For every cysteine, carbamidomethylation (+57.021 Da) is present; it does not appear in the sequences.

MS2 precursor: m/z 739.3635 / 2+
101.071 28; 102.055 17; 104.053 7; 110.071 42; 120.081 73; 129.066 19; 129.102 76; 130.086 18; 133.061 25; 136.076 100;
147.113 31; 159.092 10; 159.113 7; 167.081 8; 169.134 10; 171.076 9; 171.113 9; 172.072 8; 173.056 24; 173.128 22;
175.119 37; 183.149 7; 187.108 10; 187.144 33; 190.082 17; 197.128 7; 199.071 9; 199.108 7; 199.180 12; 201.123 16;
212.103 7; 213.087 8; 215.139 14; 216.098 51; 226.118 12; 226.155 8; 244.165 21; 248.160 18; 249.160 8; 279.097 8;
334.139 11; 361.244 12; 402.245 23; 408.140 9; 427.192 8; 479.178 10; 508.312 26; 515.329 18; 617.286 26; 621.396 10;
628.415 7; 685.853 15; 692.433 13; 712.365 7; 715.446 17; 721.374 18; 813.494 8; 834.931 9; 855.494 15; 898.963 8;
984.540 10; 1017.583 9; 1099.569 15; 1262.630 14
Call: TNYDEYAIFLTK (almost certain, 99%)
Modified residues: none
Chemical formula: C69H100N14O22
Monoisotopic mass: 1476.7137 Da
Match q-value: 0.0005
Protein match: Protein AMBP (AMBP, P02760)
Location: 125-136
Protein's organism: Homo sapiens
Marked peaks: 147.11: y_1, 248.16: y_2, 361.24: y_3, 508.31: y_4, 621.40: y_5, 692.43: y_6, 855.49: y_7, 984.54: y_8, 1099.57: y_9, 1262.63: y_10, 216.10: b_2, 129.10: y_1-H2O, 130.09: y_1-NH3, 199.07: b_2-NH3, 408.14: internal YDE, 479.18: internal DEYA, 102.06: imm. E, 120.08: imm. F, 136.08: imm. Y

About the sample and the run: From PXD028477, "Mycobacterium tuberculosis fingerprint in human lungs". Organisms in this study: Homo sapiens and Mycobacterium tuberculosis H37Rv. Proof-of-concept study testing whether pulmonary tuberculosis can be diagnosed from exhaled breath condensate (EBC) by detecting Mycobacterium tuberculosis lipids, lipoarabinomannan and proteins. Label-free proteomics compared individual EBCs from smear-positive adult TB patients and culture- or smear-positive children with healthy adults, healthy children and adults with bacterial pneumonia, and followed some children during anti-TB treatment. Sample conditions: material: exhaled breath condensate; extract: total protein, trypsin digest. Peptides were produced with trypsin as the protease. The experiment used Q Exactive HF-X as its mass spectrometer.